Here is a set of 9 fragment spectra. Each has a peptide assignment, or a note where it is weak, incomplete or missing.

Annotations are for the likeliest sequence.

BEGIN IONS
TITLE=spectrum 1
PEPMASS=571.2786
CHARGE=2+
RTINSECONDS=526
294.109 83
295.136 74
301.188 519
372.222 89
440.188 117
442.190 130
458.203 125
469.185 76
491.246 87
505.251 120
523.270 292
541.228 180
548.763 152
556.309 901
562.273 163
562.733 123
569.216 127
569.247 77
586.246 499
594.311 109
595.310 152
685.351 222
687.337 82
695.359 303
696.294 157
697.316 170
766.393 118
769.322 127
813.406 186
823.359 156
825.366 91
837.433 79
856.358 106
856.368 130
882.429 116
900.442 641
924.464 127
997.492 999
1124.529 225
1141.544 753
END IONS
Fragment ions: none
Ranked matches: no peptide assigned

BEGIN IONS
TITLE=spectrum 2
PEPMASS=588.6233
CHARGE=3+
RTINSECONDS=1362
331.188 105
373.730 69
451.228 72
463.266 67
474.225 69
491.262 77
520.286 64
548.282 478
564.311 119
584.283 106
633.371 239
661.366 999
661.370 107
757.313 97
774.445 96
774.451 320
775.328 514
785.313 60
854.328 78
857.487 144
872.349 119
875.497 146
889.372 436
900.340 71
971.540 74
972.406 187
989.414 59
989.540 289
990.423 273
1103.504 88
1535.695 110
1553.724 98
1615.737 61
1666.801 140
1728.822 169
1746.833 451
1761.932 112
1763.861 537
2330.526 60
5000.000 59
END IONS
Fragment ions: none
Ranked matches: not identified

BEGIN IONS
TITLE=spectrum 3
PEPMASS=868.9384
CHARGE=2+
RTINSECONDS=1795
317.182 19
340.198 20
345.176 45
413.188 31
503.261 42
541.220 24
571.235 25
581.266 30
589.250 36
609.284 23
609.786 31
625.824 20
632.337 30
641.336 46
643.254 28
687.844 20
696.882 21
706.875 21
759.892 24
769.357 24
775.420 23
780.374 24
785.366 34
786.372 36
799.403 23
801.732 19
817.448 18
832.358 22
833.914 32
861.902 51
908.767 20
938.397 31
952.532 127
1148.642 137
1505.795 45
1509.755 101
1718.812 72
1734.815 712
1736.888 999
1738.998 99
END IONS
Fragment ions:
a4	317.182
b4	345.176
b6-18	571.235
b6	589.250
y11^2	632.337
y5	641.336
b8	785.366
y10	1148.642
y13	1505.795
precursor	1736.888
Ranked matches: {"SSGIEDPVPTLHLTDR": "fairly high, 90%"}
Modifications: none | Bonds covered: 6 of 15 | Cleavage: one end was not made by the enzyme

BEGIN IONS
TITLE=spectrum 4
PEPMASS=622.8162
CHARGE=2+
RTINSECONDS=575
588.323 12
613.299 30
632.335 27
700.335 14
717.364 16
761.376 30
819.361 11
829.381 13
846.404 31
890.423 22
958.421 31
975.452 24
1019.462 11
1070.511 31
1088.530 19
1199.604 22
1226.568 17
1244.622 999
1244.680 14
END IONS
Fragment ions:
y4	588.323
y5-17	700.335
y5	717.364
y6-17	829.381
y6	846.404
y7-17	958.421
y7	975.452
b8	1070.511
y8	1088.530
precursor	1244.622
Ranked matches: {"[+57.0215]-VLEEEEQRR": "low, 40%"}

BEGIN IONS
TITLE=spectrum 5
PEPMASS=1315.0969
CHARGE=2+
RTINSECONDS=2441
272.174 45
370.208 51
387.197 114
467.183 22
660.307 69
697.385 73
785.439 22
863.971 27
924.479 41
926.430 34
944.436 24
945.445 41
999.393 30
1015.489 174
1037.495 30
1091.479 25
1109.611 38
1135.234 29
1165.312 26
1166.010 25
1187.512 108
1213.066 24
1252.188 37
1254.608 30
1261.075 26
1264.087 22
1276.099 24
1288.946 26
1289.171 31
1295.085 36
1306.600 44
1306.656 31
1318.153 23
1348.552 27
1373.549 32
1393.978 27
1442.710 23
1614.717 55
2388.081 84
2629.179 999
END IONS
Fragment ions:
y2	272.174
b4	370.208
y3	387.197
y5	660.307
b7	697.385
b9-18	926.430
b9	944.436
b10	1015.489
y20^2	1166.010
y9	1187.512
precursor-17^2	1306.600
y13	1614.717
precursor	2629.179
Ranked matches: {"[+57.0215]-ALGALVDSC[+57.0215]APGLC[+57.0215]PDWESWDPR": "low, 40%"}

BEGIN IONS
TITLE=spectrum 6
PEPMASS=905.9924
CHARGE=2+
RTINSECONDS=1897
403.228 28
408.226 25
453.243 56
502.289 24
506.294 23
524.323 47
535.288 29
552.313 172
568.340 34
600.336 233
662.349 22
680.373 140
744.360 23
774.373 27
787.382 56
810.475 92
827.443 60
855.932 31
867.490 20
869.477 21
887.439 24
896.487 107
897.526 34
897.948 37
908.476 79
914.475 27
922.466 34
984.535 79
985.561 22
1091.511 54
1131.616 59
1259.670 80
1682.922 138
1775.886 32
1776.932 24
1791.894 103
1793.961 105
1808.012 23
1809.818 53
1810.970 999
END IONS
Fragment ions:
b4	453.243
a5	524.323
b5-17	535.288
b5	552.313
y6	600.336
b6	680.373
y8	810.475
b7	827.443
b8	914.475
y10	984.535
y11	1131.616
y12	1259.670
y16	1682.922
precursor	1810.970
Ranked matches: {"[+57.0215]-APLNVQFSSPLPGEAVK": "fairly high, 90%"}
Modifications: carbamidomethylation on the N-terminus | Bonds covered: 8 of 16

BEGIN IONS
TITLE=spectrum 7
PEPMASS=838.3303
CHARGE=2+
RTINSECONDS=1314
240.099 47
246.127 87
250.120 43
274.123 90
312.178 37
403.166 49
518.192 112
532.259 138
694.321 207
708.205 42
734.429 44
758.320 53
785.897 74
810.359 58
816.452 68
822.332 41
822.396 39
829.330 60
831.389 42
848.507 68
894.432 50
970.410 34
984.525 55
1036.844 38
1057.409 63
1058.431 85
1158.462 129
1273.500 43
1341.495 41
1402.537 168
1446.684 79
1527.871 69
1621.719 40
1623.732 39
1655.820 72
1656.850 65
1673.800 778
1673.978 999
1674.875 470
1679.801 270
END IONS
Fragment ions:
a2	246.127
b2	274.123
y2	312.178
b3	403.166
b4	518.192
y4	532.259
y12^2	758.320
y6	810.359
precursor-18^2	829.330
y8	1057.409
y9	1158.462
y10	1273.500
y11	1402.537
Ranked matches: {"C[+57.0215]LEDTSC[+57.0215]DYGYHR": "high, 99%"}
Modifications: carbamidomethylation on C1 and carbamidomethylation on C7 | Bonds covered: 8 of 12 | Cleavage: one end was not made by the enzyme

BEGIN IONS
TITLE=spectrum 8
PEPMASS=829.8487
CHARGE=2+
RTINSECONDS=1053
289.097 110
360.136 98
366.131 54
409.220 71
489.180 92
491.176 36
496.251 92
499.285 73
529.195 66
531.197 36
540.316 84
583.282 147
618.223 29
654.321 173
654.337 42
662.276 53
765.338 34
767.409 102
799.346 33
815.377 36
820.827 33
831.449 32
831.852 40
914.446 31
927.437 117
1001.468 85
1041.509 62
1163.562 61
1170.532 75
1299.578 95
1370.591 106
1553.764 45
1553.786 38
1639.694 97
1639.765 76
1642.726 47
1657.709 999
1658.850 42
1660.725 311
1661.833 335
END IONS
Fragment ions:
b2	289.097
b3	360.136
y3	409.220
b4	489.180
y4	496.251
y5	583.282
b5	618.223
y6	654.321
y7	767.409
precursor-18^2	820.827
y8	927.437
y10	1170.532
y11	1299.578
y12	1370.591
Ranked matches: {"[+57.0215]-C[+57.0215]AAEENC[+57.0215]LASSAYR": "medium, 75%"}

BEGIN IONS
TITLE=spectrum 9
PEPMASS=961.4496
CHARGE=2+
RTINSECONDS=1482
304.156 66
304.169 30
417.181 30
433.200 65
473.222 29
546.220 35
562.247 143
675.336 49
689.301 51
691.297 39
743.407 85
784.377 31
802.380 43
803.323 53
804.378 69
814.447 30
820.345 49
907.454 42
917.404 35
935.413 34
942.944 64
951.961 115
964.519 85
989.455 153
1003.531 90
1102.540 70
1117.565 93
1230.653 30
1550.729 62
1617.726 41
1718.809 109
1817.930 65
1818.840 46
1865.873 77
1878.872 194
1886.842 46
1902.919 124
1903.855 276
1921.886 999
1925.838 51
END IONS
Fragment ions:
y2	304.156
y3	433.200
y4	562.247
y5	675.336
b5	691.297
b6-17	803.323
y6	804.378
b6	820.345
y8	989.455
y9	1102.540
precursor	1921.886
Ranked matches: {"FREEQ[+0.9840]ELGQELEEER": "medium, 80%", "FREEQELGQELEEER with an M+1 precursor": "very low, 5%"}
The extra dalton could be deamidation or an isotope peak.

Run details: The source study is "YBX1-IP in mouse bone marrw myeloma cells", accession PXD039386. Organism: Mus musculus. The sample: material: bone marrow myeloma cells; treatment: immunoprecipitation with anti-YBX1 antibody; extract: YBX1 immunoprecipitate, in-gel trypsin digest. Proteolytic enzyme: trypsin. The instrument in this experiment was Q Exactive HF; ions were fragmented by CID.